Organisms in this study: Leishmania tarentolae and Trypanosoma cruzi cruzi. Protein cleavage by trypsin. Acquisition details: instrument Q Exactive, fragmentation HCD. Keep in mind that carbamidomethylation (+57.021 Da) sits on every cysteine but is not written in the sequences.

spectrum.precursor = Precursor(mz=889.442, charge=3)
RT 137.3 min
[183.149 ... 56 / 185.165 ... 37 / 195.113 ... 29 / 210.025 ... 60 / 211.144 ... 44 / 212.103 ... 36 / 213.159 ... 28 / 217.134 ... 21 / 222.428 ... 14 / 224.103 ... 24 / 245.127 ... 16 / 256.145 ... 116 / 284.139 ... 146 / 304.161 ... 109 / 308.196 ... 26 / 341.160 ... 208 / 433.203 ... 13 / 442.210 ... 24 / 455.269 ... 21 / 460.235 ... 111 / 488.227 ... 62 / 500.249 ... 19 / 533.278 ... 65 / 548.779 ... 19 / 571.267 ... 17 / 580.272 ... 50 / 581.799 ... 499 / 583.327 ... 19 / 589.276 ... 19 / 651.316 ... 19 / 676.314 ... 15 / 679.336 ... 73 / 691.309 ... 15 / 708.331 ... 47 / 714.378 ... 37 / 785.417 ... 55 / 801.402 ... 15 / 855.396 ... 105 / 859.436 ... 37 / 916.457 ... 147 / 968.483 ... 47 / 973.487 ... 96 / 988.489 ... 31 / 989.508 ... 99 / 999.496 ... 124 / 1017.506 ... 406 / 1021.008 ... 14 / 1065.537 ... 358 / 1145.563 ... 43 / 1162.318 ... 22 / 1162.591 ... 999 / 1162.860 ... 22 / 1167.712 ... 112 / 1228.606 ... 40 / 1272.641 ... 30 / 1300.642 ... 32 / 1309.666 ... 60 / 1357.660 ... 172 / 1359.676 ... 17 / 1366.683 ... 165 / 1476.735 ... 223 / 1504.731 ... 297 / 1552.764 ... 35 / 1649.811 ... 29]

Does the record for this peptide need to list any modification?
Nope.

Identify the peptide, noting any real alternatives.
IVERSEAMTPWGFPPLFQFEER
Reliability: secure
Runners-up: -

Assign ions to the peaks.
183.15: int PL-28
185.17: a2
195.11: int PP
211.14: int PL
213.16: b2
217.13: int FP-28
245.13: int FP
256.15: int PW-28
284.14: int PW
304.16: y2
308.20: int PPL
341.16: int PWG
433.20: y3
442.21: int TPWG
455.27: int FPPL
488.23: int PWGF
500.25: b9-18(2+)
533.28: y8(2+)
548.78: b10-18(2+)
580.27: y4
581.80: y9(2+)
583.33: int PPLFQ
679.34: b12(2+)
691.31: y5-17
708.33: y5
714.38: b6
785.42: b7
801.40: b14(2+)
855.40: y6
916.46: b8
968.48: y7
989.51: a9
999.50: b9-18
1017.51: b9
1065.54: y8
1145.56: y9-17
1162.59: y9
1272.64: a11
1300.64: b11
1309.67: y10
1357.66: b12
1366.68: y11
1476.74: a13
1504.73: b13
1552.76: y12
1649.81: y13

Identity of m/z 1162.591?
The ion y9 gives the peak at m/z 1162.591; it corresponds to the last 9 residues (PPLFQFEER), charge 1+.

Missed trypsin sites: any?
Missed after R4; count 1.

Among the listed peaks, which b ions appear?
b2, b6, b7, b8, b9, b11, b12, b13 and b14.